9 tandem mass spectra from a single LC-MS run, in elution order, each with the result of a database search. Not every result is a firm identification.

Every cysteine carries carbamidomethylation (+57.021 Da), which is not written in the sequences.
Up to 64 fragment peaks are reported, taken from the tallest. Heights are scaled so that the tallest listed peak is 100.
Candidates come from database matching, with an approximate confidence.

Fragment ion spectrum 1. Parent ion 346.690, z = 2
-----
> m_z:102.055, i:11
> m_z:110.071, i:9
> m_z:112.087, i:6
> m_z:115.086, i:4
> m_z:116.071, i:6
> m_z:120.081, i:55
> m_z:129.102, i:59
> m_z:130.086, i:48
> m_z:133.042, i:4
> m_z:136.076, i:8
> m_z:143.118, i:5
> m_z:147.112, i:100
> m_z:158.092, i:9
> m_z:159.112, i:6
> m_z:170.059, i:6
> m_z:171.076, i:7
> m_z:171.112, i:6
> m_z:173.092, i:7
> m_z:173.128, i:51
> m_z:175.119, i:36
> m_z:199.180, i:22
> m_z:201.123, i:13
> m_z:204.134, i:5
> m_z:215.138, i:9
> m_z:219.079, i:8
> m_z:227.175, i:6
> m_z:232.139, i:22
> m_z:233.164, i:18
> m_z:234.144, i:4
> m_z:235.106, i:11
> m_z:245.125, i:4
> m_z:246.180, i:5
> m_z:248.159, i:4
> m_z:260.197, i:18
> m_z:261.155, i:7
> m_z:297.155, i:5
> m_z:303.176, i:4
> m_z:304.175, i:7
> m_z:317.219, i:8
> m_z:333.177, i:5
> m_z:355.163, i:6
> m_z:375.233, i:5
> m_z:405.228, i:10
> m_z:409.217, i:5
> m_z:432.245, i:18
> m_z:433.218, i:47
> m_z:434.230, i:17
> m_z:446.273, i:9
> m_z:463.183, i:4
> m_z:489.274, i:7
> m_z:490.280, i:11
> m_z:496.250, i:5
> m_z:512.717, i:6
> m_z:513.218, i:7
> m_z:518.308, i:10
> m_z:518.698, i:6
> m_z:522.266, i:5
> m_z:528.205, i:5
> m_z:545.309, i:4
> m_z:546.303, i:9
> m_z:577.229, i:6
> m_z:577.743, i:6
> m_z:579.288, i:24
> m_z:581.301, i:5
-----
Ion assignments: 147.112 = y1 +K | 204.134 = y2 +G | 261.155 = y3 +G | 522.266 = y6 +GGF | 579.288 = y7 +G | 171.112 = b2 +IG | 129.102 = y1-H2O | 130.086 = y1-NH3 | 143.118 = a2 | 120.081 = imm F
Peptide call: IGGGFGGK
Estimated confidence: 45%
Other contenders: LGGGFGGK (25%); other (30%)
The sequence fits with Ile and with Leu.

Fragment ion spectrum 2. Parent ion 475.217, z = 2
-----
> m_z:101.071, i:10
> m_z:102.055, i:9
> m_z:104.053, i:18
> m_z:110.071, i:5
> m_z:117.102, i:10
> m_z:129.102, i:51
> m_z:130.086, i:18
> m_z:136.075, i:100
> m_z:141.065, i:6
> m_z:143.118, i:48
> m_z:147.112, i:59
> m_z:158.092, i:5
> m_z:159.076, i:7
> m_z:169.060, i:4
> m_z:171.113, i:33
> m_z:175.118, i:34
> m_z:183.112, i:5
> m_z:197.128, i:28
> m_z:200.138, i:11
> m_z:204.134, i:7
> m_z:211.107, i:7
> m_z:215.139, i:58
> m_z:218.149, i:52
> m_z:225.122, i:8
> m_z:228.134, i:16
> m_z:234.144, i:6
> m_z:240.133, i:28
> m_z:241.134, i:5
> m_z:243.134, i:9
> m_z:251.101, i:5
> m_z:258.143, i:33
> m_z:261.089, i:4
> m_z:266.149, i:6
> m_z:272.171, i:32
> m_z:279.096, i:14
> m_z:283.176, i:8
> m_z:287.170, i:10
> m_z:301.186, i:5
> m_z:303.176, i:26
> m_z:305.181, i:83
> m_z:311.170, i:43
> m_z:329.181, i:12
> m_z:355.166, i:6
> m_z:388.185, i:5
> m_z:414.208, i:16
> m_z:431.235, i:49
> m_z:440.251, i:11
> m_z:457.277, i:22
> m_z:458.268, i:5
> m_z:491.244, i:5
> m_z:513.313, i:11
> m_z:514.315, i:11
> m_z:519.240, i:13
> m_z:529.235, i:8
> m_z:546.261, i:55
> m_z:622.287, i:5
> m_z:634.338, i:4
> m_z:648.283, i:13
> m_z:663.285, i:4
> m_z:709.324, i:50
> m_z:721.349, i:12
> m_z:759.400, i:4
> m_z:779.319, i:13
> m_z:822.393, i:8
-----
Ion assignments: 147.112 = y1 +K | 204.134 = y2 +G | 519.240 = y5 +GEE | 648.283 = y6 +E | 779.319 = y7 +M | 171.113 = b2 +GL | 129.102 = y1-H2O | 130.086 = y1-NH3 | 143.118 = a2 | 102.055 = imm E | 104.053 = imm M
Peptide call: GLMEGEEGK
Estimated confidence: 85%
Other contenders: other (15%)

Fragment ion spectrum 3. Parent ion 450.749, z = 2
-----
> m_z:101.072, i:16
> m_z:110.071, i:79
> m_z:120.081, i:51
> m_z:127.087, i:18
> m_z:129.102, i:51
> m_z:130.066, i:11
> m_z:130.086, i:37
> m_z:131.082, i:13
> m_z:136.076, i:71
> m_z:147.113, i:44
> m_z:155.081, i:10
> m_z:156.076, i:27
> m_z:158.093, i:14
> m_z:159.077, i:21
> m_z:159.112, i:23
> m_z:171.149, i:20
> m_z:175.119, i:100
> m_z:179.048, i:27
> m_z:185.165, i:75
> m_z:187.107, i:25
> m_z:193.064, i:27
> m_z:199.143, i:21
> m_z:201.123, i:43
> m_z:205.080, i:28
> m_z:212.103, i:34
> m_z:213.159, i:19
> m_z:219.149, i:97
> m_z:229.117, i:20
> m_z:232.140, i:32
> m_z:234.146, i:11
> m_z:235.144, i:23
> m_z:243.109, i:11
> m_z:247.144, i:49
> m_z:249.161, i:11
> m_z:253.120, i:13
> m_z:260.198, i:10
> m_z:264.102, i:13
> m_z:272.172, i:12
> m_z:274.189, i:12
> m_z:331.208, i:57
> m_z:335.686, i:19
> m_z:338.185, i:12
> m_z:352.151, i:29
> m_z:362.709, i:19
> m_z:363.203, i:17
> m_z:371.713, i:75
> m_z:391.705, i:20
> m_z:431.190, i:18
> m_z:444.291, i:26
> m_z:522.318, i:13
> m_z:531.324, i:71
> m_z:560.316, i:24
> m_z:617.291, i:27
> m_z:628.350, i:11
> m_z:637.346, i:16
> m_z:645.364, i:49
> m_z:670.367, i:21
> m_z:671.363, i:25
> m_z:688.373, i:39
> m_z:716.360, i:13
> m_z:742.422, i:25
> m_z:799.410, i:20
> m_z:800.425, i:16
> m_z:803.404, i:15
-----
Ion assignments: no ion series assigned
Peptide call: none found

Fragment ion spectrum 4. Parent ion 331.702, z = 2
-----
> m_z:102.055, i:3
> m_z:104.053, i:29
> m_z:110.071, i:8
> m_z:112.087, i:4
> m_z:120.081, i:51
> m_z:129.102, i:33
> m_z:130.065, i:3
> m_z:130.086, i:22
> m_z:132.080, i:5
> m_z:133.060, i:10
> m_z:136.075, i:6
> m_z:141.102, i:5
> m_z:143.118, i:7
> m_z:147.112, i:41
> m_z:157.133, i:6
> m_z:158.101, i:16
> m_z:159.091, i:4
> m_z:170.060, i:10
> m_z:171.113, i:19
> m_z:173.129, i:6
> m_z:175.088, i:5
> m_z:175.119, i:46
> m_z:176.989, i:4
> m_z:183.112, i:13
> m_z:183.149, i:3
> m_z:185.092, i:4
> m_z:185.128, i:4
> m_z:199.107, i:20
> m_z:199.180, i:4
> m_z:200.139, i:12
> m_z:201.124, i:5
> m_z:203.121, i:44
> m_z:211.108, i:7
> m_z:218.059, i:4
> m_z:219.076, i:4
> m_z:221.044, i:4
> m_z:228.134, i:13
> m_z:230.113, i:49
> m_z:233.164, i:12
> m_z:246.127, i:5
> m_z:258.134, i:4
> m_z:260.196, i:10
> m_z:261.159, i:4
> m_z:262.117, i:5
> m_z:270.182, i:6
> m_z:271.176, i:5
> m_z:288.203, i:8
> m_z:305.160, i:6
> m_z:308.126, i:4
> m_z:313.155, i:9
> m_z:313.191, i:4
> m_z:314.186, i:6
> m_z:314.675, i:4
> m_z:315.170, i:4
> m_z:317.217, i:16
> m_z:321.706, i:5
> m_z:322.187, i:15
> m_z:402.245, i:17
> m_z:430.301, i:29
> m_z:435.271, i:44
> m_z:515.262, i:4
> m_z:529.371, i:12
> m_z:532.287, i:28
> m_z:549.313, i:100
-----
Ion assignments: no ion series assigned
Peptide call: no peptide assigned

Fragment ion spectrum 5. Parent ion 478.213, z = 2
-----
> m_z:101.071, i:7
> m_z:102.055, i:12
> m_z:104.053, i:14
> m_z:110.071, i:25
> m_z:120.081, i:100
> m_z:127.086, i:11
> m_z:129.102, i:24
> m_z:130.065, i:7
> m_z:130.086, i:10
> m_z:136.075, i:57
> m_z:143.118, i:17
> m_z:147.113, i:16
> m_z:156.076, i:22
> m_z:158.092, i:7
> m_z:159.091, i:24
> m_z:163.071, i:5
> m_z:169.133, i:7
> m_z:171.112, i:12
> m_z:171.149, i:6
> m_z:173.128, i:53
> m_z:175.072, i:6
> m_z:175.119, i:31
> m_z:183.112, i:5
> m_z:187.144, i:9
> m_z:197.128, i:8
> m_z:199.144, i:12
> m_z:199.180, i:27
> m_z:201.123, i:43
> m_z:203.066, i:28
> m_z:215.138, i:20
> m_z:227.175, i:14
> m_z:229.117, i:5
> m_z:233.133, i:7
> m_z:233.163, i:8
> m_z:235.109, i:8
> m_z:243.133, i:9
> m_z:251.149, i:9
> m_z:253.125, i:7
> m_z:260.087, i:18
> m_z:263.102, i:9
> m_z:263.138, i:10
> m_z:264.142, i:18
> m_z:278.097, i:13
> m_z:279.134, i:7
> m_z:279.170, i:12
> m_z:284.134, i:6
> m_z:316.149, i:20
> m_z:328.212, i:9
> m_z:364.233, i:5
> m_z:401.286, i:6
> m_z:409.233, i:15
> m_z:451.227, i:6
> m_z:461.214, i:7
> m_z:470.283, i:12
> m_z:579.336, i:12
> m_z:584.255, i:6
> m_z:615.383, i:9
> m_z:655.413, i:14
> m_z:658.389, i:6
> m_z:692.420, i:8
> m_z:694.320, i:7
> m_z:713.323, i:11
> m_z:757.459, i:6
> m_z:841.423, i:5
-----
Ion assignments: no ion series assigned
Peptide call: no peptide assigned

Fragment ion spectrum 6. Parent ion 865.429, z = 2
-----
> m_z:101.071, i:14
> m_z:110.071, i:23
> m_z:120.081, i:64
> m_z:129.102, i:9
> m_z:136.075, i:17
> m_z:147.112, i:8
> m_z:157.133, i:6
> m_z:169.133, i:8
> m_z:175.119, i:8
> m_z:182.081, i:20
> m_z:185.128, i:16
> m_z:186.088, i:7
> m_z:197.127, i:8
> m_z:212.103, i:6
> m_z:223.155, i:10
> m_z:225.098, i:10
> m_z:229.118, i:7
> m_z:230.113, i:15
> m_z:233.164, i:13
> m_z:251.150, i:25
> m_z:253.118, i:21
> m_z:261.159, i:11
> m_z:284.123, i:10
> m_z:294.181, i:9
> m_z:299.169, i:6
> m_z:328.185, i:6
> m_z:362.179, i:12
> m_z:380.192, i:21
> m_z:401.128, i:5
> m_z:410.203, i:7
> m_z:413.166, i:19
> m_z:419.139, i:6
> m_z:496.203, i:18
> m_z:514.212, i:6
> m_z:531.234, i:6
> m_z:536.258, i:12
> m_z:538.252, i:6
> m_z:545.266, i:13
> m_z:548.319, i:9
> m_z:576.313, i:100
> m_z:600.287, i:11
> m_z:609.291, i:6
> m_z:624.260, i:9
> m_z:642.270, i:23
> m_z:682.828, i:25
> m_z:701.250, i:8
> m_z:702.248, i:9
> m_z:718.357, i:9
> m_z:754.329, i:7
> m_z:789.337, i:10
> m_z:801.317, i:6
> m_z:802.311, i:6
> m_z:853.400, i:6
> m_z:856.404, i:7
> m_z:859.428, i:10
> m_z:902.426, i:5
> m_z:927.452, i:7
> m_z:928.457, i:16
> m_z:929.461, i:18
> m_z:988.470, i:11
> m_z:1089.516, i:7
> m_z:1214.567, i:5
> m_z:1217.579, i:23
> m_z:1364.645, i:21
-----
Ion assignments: no ion series assigned
Peptide call: not identified

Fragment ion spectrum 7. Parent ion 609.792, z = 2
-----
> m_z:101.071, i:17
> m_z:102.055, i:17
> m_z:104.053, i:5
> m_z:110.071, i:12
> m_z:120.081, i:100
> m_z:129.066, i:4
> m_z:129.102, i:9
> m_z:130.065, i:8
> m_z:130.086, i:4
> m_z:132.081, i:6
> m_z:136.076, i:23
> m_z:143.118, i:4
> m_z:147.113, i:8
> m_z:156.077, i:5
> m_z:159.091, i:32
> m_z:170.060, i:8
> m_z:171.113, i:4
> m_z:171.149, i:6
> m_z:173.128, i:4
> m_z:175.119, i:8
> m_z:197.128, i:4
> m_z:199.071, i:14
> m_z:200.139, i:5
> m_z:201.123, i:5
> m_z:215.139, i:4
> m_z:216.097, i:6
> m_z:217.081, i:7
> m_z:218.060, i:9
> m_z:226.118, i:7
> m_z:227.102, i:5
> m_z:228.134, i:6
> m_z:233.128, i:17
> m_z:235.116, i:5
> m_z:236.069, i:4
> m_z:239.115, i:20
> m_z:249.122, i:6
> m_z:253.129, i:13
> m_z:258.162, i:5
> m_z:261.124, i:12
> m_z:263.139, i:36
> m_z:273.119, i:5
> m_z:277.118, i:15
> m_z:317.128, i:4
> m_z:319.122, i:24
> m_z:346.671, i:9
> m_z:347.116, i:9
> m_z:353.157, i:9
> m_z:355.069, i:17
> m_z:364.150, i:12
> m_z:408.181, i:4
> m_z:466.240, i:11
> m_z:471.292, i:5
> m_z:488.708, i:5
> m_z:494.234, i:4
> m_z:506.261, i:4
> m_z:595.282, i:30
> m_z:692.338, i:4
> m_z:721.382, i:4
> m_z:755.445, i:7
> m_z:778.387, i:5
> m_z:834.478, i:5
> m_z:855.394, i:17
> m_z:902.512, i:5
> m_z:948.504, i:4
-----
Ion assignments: no ion series assigned
Peptide call: no confident match

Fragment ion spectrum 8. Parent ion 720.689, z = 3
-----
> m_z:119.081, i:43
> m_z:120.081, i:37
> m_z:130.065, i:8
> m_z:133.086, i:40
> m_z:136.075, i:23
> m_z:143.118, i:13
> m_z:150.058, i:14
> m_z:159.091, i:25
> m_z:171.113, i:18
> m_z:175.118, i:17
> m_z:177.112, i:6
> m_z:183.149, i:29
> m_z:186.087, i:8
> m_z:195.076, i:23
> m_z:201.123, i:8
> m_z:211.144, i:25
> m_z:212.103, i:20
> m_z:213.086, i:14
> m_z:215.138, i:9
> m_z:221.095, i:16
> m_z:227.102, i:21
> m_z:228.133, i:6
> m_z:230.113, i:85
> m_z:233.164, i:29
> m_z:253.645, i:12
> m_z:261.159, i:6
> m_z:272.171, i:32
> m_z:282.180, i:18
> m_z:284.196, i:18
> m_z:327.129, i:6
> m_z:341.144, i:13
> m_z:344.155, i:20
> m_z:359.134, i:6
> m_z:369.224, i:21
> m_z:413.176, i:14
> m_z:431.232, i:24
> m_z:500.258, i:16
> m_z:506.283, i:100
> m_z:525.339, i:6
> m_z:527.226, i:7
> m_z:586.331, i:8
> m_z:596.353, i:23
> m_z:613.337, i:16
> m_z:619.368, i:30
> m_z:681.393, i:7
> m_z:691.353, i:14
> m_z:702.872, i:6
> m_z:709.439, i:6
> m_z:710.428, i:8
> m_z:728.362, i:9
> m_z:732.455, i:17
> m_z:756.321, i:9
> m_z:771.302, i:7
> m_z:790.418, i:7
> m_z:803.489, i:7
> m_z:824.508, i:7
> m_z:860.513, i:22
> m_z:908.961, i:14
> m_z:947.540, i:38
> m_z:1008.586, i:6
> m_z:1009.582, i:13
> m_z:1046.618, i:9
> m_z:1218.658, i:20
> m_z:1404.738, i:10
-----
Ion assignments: no ion series assigned
Peptide call: no peptide assigned

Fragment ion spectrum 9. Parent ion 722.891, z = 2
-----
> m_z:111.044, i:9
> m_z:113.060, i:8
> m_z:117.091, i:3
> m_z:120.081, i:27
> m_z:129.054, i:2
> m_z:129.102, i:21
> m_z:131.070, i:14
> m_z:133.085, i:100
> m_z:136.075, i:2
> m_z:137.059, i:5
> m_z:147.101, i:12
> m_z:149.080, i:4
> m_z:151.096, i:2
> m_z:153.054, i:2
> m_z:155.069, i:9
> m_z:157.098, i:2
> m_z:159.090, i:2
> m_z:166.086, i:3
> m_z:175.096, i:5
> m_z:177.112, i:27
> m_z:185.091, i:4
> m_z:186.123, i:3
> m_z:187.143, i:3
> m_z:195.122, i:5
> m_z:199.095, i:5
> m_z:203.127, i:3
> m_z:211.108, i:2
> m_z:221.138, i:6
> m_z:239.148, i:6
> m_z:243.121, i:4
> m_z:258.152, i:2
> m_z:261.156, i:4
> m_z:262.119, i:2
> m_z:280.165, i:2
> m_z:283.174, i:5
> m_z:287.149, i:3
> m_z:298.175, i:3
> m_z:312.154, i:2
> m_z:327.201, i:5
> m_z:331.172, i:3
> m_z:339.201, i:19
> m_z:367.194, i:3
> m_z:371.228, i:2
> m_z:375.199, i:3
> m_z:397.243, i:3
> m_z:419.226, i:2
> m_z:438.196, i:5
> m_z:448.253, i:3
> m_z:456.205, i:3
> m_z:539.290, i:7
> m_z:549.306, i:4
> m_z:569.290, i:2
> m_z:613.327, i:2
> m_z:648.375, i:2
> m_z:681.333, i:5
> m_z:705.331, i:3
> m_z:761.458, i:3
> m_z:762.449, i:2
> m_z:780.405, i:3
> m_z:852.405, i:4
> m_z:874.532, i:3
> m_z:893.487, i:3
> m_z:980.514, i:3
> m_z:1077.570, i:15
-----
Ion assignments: no ion series assigned
Peptide call: unidentified

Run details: The sample was taken from Arabidopsis thaliana. Sample conditions: material: anthers; time: flower stage 12-15; genotype: wild type; extract: anti-FLAG immunoprecipitation. The peptides come from proteins digested with trypsin. MS instrument: LTQ | fragmentation: HCD.